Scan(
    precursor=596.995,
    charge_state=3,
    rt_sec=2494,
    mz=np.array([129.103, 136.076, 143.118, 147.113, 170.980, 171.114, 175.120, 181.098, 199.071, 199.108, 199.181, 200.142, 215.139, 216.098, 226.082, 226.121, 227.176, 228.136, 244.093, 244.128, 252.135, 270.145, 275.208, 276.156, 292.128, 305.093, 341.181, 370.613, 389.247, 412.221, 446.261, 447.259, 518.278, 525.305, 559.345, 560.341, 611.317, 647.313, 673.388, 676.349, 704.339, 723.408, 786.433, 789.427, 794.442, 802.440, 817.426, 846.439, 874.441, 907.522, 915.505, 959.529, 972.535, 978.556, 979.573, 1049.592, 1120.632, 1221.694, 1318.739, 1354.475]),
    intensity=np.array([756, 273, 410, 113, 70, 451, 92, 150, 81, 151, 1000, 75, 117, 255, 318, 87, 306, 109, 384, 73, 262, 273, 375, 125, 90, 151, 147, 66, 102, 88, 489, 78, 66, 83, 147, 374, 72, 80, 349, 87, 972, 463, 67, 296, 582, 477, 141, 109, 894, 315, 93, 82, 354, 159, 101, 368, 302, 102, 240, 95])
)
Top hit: RPYTEGLGLENIGLEK, probability 90%
Modifications: none | Molecular formula: C79H129N21O26 | Share of listed intensity explained: 39% | Bond coverage: 12 of 15 | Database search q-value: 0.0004 | Source protein: Dihydrolipoyl dehydrogenase (SMACR_08297, A0A8S8ZJB7) | Taxon: Sordaria macrospora | Neutral mass: 1787.963 Da
Peak labels:
147.113 y1+ +K
276.156 y2+ +E
389.247 y3+ +L
446.261 y4+ +G
559.345 y5+ +I
673.388 y6+ +N
802.440 y7+ +E
915.505 y8+ +L
972.535 y9+ +G
518.278 b4+
647.313 b5+ +E
704.339 b6+ +G
817.426 b7+ +L
874.441 b8+ +G
129.103 y1-H2O+
789.427 a7+
228.136 int(GLG)
136.076 imm Y

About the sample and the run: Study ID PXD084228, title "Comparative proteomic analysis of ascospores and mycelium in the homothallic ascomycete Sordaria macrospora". Source species: Sordaria macrospora. Recorded for this sample: genotype: wild type; medium: SWG medium. The peptides result from digestion with trypsin. Spectra were acquired by HCD fragmentation; the instrument was Q Exactive HF.